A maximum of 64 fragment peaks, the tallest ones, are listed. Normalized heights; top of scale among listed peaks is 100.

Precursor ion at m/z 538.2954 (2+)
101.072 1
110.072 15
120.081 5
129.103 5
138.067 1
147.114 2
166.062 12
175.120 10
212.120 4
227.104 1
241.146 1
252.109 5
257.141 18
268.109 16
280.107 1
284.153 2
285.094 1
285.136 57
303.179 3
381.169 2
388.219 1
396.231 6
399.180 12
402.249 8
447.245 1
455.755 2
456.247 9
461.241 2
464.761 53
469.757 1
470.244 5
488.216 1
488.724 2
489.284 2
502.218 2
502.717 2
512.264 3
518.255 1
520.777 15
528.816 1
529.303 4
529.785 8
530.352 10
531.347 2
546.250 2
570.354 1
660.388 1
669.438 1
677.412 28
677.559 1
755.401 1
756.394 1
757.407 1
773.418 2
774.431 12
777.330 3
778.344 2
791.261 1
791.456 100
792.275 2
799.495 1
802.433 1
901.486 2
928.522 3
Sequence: FHNFKVQR, 99%
Bonds covered: 7 of 7
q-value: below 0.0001
From protein: Sulfite reductase (NADPH) (DEACI_4027, A0A8S0WRB9)
Residues: 196-203
Protein's organism: Acididesulfobacillus acetoxydans
Neutral mass: 1074.576 Da
Stretches of unproven order: none
Peak assignments:
791.456 y(6)
285.136 b(2)
464.761 y(7)²⁺
677.412 y(5)
257.141 a(2)
110.072 immonium H
774.431 y(6)-NH3
399.180 b(3)
175.120 y(1)
456.247 y(7)-NH3²⁺
529.785 p-NH3²⁺
402.249 y(3)
396.231 y(6)²⁺
120.081 immonium F
252.109 int HN
928.522 y(7)
303.179 y(2)
381.169 b(3)-H2O
546.250 b(4)
489.284 int NFKV
773.418 b(6)
755.401 b(6)-H2O
101.072 immonium Q
660.388 y(5)-NH3
518.255 a(4)

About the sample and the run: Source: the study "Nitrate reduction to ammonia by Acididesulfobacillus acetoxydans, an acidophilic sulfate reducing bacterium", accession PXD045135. Biological source: Acididesulfobacillus acetoxydans. Recorded for this sample: strain: DSM 29876; material: cells; medium: anoxic basal medium with glycerol and yeast extract; time: mid-exponential phase; treatment: nitrate as electron acceptor (20 mM nitrate). Cleavage enzyme: trypsin. Fragmentation was carried out by HCD, with Orbitrap Exploris 480 as the instrument.